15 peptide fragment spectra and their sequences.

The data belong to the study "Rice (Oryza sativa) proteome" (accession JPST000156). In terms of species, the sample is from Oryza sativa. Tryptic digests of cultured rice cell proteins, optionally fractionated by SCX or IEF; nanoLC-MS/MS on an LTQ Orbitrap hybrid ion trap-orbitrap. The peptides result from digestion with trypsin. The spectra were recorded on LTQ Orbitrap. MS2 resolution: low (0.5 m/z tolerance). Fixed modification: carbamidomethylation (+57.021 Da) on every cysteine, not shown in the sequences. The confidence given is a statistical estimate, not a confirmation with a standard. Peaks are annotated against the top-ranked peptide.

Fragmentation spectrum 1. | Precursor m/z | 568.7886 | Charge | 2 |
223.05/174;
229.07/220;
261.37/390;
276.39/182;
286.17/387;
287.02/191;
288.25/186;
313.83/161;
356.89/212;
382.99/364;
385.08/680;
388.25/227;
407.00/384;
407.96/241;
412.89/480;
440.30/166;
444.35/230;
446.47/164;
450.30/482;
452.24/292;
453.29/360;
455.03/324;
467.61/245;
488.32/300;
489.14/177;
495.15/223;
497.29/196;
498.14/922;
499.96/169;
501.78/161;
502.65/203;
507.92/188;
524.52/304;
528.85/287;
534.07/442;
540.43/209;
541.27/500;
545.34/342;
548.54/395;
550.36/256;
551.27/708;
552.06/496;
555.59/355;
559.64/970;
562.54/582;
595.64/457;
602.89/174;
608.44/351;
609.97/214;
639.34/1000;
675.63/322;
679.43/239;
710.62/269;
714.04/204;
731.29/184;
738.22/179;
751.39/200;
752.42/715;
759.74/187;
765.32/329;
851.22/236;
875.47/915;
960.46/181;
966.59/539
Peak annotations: 276.39 [y2+ +EK], 407.00 [y3+ +M], 639.34 [y5+ +TM], 752.42 [y6+ +L], 966.59 [y8+ +DV], 286.17 [b3+ +LGD], 385.08 [b4+ +V], 498.14 [b5+ +L], 559.64 [p-H2O++]
Proposed peptides: {"LGDVLTMMEK": "99%"}
Cleavages seen: 6 of 9
Observed mass: 1135.563 Da
Stretches of unproven order: L1-G2, T6-M7, E9-K10

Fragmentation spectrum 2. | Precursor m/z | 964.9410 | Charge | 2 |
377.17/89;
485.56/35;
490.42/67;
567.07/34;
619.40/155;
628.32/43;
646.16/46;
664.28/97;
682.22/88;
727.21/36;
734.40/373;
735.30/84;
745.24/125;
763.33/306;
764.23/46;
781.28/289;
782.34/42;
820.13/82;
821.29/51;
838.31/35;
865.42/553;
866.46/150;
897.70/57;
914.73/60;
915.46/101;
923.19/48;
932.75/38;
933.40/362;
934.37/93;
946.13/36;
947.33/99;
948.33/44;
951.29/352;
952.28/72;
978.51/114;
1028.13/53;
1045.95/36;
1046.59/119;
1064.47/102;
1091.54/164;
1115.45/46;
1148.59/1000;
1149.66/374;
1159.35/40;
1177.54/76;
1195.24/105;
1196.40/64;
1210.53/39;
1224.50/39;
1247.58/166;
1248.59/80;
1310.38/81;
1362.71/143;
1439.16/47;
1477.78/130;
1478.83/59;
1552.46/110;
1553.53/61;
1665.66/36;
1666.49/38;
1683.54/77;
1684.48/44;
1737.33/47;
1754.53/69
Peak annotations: 377.17 [y3+ +MAR], 490.42 [y4+ +L], 619.40 [y5+ +E], 734.40 [y6+ +D], 865.42 [y7+ +M], 978.51 [y8+ +L], 1091.54 [y9+ +I], 1148.59 [y10+ +G], 1247.58 [y11+ +V], 1362.71 [y12+ +D], 1477.78 [y13+ +D], 567.07 [b6+], 682.22 [b7+ +D], 781.28 [b8+ +V], 838.31 [b9+ +G], 951.29 [b10+ +I], 1064.47 [b11+ +L], 1310.38 [b13+ +MD], 1552.46 [b15+ +EL], 1683.54 [b16+ +M], 664.28 [b7-H2O+], 763.33 [b8-H2O+], 933.40 [b10-H2O+], 1046.59 [b11-H2O+], 1177.54 [b12-H2O+], 1665.66 [b16-H2O+], 735.30 [y6+ isotope], 764.23 [b8-H2O+ isotope], 782.34 [b8+ isotope], 866.46 [y7+ isotope], 934.37 [b10-H2O+ isotope], 952.28 [b10+ isotope], 1149.66 [y10+ isotope], 1248.59 [y11+ isotope], 1478.83 [y13+ isotope], 1553.53 [b15+ isotope], 1666.49 [b16-H2O+ isotope], 1684.48 [b16+ isotope]
Proposed peptides: {"GGSSYDDVGILMDELMAR": "99%"}
Cleavages seen: 12 of 17
Observed mass: 1927.867 Da
Stretches of unproven order: G1-Y5, A17-R18

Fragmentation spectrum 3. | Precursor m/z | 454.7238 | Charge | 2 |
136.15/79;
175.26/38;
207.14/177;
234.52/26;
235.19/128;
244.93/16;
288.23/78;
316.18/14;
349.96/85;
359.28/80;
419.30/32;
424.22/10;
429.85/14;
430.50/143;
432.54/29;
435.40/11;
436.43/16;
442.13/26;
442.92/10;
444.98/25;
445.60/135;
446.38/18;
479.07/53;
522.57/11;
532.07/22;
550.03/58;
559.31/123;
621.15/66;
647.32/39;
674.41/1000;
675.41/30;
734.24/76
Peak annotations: 175.26 [y1+ +R], 288.23 [y2+ +L], 359.28 [y3+ +A], 430.50 [y4+ +A], 559.31 [y5+ +E], 674.41 [y6+ +D], 419.30 [y7++ +Y], 235.19 [b2+ +AY], 349.96 [b3+ +D], 479.07 [b4+ +E], 550.03 [b5+ +A], 621.15 [b6+ +A], 734.24 [b7+ +L], 532.07 [b5-H2O+], 207.14 [a2+], 445.60 [p-H2O++], 136.15 [immonium Y], 675.41 [y6+ isotope]
Proposed peptides: {"AYDEAALR": "99%"}
Cleavages seen: 7 of 7
Observed mass: 907.433 Da
Stretches of unproven order: none

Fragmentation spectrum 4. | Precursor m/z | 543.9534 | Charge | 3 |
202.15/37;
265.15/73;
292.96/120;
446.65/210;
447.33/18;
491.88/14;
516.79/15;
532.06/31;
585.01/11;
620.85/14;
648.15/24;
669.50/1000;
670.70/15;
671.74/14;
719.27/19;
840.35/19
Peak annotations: 648.15 [y5+], 669.50 [y12++], 446.65 [y12+++], 292.96 [b2+ +YE], 265.15 [a2+]
Proposed peptides: {"YEPAAEHLAVSTWR": "90%"}
Cleavages seen: 2 of 13
Observed mass: 1628.838 Da
Stretches of unproven order: Y1-E2, P3-A9, V10-R14

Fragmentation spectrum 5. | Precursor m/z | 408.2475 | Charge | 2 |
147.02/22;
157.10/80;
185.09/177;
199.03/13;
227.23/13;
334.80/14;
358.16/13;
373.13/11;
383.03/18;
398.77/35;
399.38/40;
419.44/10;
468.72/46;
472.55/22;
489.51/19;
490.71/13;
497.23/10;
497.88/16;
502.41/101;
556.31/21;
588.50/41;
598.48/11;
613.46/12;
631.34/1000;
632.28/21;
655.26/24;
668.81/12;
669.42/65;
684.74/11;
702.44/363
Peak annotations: 147.02 [y1+ +K], 502.41 [y4+ +EIL], 631.34 [y5+ +E], 702.44 [y6+ +A], 185.09 [b2+ +LA], 556.31 [b5+ +EEI], 669.42 [b6+ +L], 157.10 [a2+], 399.38 [p-H2O++], 632.28 [y5+ isotope]
Proposed peptides: {"LAEEILK": "99%"}
Cleavages seen: 5 of 6
Observed mass: 814.480 Da
Stretches of unproven order: E4-I5

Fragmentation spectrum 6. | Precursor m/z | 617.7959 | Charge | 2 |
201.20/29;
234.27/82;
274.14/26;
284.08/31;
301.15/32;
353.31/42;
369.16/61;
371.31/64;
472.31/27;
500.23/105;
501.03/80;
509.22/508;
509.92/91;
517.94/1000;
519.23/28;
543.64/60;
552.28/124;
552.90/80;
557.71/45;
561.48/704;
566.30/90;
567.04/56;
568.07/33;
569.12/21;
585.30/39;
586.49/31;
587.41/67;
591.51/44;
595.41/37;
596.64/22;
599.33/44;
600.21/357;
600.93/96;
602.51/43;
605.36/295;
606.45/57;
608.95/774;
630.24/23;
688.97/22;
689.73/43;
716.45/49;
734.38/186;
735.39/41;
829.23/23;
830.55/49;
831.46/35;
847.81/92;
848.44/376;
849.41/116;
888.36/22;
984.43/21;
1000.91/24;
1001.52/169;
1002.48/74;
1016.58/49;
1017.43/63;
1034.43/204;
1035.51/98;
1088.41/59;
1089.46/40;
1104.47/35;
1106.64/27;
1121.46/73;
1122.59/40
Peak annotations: 234.27 [y2+ +SK], 371.31 [y3+ +H], 605.36 [y5+ +SF], 734.38 [y6+ +E], 848.44 [y7+ +N], 1034.43 [y8+ +W], 517.94 [y8++], 1121.46 [y9+ +S], 561.48 [y9++], 201.20 [b2+ +IS], 630.24 [b5+ +WNE], 1001.52 [b8+ +SFH], 1088.41 [b9+ +S], 353.31 [y3-H2O+], 500.23 [y4-H2O+], 587.41 [y5-H2O+], 716.45 [y6-H2O+], 830.55 [y7-H2O+], 1016.58 [y8-H2O+], 1017.43 [y8-NH3+], 1104.47 [y9-NH3+], 552.28 [y9-H2O++], 369.16 [b3-H2O+], 984.43 [b8-NH3+], 608.95 [p-H2O++], 606.45 [y5+ isotope], 735.39 [y6+ isotope], 849.41 [y7+ isotope], 1002.48 [b8+ isotope], 1035.51 [y8+ isotope], 1089.46 [b9+ isotope], 1122.59 [y9+ isotope]
Proposed peptides: {"ISWNESFHSK": "99%"}
Cleavages seen: 8 of 9
Observed mass: 1233.577 Da
Stretches of unproven order: S6-F7

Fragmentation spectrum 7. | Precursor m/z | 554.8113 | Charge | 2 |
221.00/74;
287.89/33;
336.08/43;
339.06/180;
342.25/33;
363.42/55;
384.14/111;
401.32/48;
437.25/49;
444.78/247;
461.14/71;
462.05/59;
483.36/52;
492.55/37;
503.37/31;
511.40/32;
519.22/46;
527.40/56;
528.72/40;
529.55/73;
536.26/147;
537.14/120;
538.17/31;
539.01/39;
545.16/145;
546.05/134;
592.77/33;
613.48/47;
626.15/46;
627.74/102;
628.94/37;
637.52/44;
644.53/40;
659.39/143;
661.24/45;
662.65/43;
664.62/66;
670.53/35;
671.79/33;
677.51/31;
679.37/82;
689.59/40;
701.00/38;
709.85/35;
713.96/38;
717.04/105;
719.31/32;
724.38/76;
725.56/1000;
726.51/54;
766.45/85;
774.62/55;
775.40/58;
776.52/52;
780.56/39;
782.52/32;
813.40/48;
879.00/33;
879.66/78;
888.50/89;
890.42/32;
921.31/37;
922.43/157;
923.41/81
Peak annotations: 401.32 [y3+ +LLR], 725.56 [y7+], 888.50 [y8+ +Y], 444.78 [y8++], 221.00 [b2+ +GY], 384.14 [b3+ +Y], 726.51 [y7+ isotope]
Proposed peptides: {"GYYPVGALLR": "95%"}
Cleavages seen: 3 of 9
Observed mass: 1107.608 Da
Stretches of unproven order: G1-Y2, P4-A7, L8-R10

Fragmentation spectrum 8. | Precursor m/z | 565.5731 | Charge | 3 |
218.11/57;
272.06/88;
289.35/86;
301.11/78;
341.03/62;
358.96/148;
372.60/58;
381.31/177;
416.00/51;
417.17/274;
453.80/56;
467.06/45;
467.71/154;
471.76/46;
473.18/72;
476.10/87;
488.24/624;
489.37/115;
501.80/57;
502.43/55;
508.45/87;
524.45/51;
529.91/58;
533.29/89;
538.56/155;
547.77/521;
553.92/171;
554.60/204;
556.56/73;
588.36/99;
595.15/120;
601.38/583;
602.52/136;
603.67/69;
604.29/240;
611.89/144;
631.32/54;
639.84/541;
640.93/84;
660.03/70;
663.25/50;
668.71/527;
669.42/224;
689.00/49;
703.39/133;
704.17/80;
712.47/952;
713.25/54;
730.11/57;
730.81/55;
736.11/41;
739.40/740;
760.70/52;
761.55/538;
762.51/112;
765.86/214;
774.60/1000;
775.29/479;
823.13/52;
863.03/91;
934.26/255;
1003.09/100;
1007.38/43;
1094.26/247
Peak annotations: 218.11 [y2+ +AK], 417.17 [y4+ +QA], 488.24 [y5+ +A], 601.38 [y6+ +L], 301.11 [y6++], 381.31 [y7++ +C], 554.60 [y10++ +CDA], 611.89 [y11++ +D], 668.71 [y13++ +GG], 712.47 [y14++ +S], 272.06 [b3+ +GDV], 358.96 [b4+ +S], 416.00 [b5+ +G], 473.18 [b6+ +G], 934.26 [b10+], 467.71 [b10++], 1094.26 [b11+ +C], 547.77 [b11++], 604.29 [b12++ +L], 639.84 [b13++ +A], 739.40 [b15++ +QA], 774.60 [b16++ +A], 341.03 [b4-H2O+], 538.56 [b11-H2O++], 595.15 [b12-H2O++], 765.86 [b16-H2O++], 761.55 [y15++ or y7+], 489.37 [y5+ isotope], 602.52 [y6+ isotope]
Proposed peptides: {"GDVSGGDCDACLAQAAK": "99%"}
Cleavages seen: 11 of 16
Observed mass: 1693.697 Da
Stretches of unproven order: G1-V3, C8-A10, Q14-A15

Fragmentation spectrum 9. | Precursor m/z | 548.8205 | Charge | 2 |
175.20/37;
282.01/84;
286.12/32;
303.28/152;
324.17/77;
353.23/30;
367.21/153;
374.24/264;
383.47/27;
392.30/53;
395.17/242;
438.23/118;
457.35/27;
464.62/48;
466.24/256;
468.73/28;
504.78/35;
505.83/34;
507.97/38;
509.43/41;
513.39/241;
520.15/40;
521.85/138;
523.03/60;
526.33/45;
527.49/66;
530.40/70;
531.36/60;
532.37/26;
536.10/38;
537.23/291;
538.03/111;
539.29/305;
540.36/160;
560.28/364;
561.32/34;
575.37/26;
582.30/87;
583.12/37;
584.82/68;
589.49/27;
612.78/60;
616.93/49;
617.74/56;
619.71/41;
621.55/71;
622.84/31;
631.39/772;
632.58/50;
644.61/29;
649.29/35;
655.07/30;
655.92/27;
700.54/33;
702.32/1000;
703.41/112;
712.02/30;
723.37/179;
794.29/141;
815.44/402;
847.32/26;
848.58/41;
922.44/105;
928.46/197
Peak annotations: 175.20 [y1+ +R], 303.28 [y2+ +Q], 374.24 [y3+ +A], 560.28 [y4+ +W], 631.39 [y5+ +A], 702.32 [y6+ +A], 815.44 [y7+ +L], 928.46 [y8+ +L], 513.39 [y9++ +P], 282.01 [b3+ +APL], 395.17 [b4+ +L], 466.24 [b5+ +A], 537.23 [b6+ +A], 723.37 [b7+ +W], 794.29 [b8+ +A], 922.44 [b9+ +Q], 286.12 [y2-NH3+], 367.21 [a4+], 438.23 [a5+], 561.32 [y4+ isotope], 632.58 [y5+ isotope], 703.41 [y6+ isotope]
Proposed peptides: {"APLLAAWAQR": "99%"}
Cleavages seen: 9 of 9
Observed mass: 1095.626 Da
Stretches of unproven order: none

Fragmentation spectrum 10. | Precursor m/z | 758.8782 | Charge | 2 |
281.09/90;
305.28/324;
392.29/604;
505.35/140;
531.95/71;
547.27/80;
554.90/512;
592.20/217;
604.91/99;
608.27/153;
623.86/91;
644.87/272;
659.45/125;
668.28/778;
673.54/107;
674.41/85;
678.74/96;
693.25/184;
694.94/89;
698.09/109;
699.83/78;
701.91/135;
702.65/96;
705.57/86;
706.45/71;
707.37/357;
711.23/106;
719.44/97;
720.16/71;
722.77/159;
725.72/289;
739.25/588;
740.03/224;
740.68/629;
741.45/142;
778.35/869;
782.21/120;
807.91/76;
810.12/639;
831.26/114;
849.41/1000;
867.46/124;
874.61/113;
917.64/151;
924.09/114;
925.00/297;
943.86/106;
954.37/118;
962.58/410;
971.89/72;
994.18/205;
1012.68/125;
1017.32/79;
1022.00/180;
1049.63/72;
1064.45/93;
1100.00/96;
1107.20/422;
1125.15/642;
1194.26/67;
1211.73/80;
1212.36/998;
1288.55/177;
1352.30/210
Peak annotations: 305.28 [y3+ +SAK], 505.35 [y5+ +LS], 592.20 [y6+ +S], 707.37 [y7+ +D], 778.35 [y8+ +A], 849.41 [y9+ +A], 962.58 [y10+ +I], 1288.55 [y12+ +YY], 644.87 [y12++], 668.28 [b5+], 739.25 [b6+ +A], 810.12 [b7+ +A], 1212.36 [b11+], 831.26 [y9-H2O+], 1194.26 [b11-H2O+], 711.23 [a6+], 392.29 [y4+ or b3+], 1125.15 [y11+ or b10+]
Proposed peptides: {"DIYYIAADSLSSAK": "99%"}
Cleavages seen: 8 of 13
Observed mass: 1515.742 Da
Stretches of unproven order: D1-I2, L10-S11, S12-K14

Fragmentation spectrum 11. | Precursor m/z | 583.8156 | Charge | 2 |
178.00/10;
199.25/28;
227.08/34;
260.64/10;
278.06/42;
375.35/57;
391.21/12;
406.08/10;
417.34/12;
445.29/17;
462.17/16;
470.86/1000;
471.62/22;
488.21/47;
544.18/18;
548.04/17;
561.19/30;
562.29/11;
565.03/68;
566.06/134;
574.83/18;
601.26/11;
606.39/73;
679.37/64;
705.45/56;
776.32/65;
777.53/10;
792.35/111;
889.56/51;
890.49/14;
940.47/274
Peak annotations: 606.39 [y6+], 705.45 [y7+ +V], 776.32 [y8+ +A], 889.56 [y9+ +L], 278.06 [b2+ +YN], 561.19 [b5+ +LAV], 488.21 [y5-NH3+], 562.29 [b5+ isotope], 890.49 [y9+ isotope]
Proposed peptides: {"YNLAVTVAMGK": "90%"}
Cleavages seen: 4 of 10
Observed mass: 1165.617 Da
Stretches of unproven order: Y1-N2, T6-K11

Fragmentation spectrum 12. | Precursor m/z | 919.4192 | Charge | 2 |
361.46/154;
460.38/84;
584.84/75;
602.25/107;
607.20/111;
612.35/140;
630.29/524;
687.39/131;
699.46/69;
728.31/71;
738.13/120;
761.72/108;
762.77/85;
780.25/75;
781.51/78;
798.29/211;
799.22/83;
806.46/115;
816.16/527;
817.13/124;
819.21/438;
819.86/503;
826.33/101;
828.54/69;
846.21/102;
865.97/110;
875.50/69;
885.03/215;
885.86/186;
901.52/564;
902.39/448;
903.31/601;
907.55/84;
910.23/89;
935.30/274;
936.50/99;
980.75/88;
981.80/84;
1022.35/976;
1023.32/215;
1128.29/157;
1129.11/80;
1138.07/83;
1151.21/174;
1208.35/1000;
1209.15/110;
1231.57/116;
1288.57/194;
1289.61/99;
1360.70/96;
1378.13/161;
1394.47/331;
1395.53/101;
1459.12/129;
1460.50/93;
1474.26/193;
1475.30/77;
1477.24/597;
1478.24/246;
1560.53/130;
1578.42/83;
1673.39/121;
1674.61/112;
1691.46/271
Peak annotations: 607.20 [y5+], 935.30 [y8+ +PCA], 1022.35 [y9+ +S], 1151.21 [y10+ +E], 1208.35 [y11+ +G], 1394.47 [y12+ +W], 761.72 [y13++ +Q], 826.33 [y14++ +E], 630.29 [b5+], 816.16 [b7+ +GE], 903.31 [b8+ +S], 1477.24 [b13+], 1578.42 [b14+ +T], 1691.46 [b15+ +L], 798.29 [b7-H2O+], 885.03 [b8-H2O+], 1460.50 [b13-NH3+], 1560.53 [b14-H2O+], 1673.39 [b15-H2O+], 910.23 [p-H2O++], 817.13 [b7+ isotope], 1023.32 [y9+ isotope], 1209.15 [y11+ isotope], 1395.53 [y12+ isotope], 1478.24 [b13+ isotope]
Proposed peptides: {"ADEQWGESPCAFVTLK": "99%"}
Cleavages seen: 11 of 15
Observed mass: 1836.824 Da
Stretches of unproven order: A1-D2, P9-A11, F12-V13

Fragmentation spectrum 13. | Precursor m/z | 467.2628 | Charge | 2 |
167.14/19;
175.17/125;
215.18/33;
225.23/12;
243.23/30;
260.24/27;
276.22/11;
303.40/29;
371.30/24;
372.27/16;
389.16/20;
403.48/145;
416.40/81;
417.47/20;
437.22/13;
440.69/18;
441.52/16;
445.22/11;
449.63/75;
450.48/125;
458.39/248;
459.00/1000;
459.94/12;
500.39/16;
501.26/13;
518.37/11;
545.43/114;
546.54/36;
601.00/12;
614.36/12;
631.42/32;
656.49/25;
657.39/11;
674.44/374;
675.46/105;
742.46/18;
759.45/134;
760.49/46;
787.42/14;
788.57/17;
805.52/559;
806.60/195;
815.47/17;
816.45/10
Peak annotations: 175.17 [y1+ +R], 303.40 [y2+ +K], 416.40 [y3+ +L], 545.43 [y4+ +E], 674.44 [y5+ +E], 805.52 [y6+ +M], 403.48 [y6++], 260.24 [b2+ +KM], 389.16 [b3+ +E], 631.42 [b5+ +EL], 759.45 [b6+ +K], 656.49 [y5-H2O+], 243.23 [b2-NH3+], 371.30 [b3-H2O+], 458.39 [p-H2O++], 417.47 [y3+ isotope], 546.54 [y4+ isotope], 657.39 [y5-H2O+ isotope], 675.46 [y5+ isotope], 760.49 [b6+ isotope], 806.60 [y6+ isotope]
Proposed peptides: {"KMEELKR": "99%"}
Cleavages seen: 6 of 6
Observed mass: 932.511 Da
Stretches of unproven order: none

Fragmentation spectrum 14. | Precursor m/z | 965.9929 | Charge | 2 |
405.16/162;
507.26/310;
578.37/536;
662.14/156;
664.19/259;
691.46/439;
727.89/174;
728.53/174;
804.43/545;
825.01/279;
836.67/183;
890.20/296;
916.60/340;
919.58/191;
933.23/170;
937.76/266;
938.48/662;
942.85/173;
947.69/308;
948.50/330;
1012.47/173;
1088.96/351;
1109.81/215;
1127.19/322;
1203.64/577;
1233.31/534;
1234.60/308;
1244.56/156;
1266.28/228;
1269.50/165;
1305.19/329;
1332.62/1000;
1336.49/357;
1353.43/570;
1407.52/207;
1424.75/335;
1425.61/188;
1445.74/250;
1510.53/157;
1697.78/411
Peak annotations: 507.26 [y4+], 578.37 [y5+ +A], 691.46 [y6+ +I], 804.43 [y7+ +L], 919.58 [y8+ +D], 1203.64 [y11+ +NLG], 1332.62 [y12+ +E], 1445.74 [y13+ +I], 1012.47 [b10+], 1424.75 [b14+], 1697.78 [b16+ +CI], 836.67 [y15-H2O++], 1425.61 [b14+ isotope]
Proposed peptides: {"LAGEDIENLGDLIACISK": "99%"}
Cleavages seen: 9 of 17
Observed mass: 1929.971 Da
Stretches of unproven order: L1-D5, N8-G10, C15-I16, S17-K18

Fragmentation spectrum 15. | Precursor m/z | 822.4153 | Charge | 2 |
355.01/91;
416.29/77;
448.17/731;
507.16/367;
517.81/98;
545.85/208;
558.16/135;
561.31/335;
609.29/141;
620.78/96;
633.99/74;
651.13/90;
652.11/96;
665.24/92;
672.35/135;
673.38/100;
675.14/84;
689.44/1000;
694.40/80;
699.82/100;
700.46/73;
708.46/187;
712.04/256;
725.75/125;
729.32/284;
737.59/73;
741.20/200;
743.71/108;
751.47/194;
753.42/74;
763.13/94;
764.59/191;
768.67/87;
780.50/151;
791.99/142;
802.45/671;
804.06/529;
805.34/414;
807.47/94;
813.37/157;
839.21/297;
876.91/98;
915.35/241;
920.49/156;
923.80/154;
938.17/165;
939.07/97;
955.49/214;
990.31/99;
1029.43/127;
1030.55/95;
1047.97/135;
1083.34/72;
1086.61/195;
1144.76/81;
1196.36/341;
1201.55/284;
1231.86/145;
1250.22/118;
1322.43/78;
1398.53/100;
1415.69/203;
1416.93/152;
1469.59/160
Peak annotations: 448.17 [y4+], 561.31 [y5+ +I], 689.44 [y6+ +Q], 802.45 [y7+ +L], 1029.43 [y9+ +NI], 1086.61 [y10+ +G], 1201.55 [y11+ +D], 1415.69 [y13+ +VD], 708.46 [y13++], 558.16 [b5+], 729.32 [b7+ +GN], 955.49 [b9+ +IL], 1083.34 [b10+ +Q], 1469.59 [b14+], 672.35 [y6-NH3+], 813.37 [p-H2O++], 1030.55 [y9+ isotope]
Proposed peptides: {"VEVDDGNILQISGER": "99%"}
Cleavages seen: 10 of 14
Observed mass: 1642.816 Da
Stretches of unproven order: V1-E2, V3-D4, S12-E14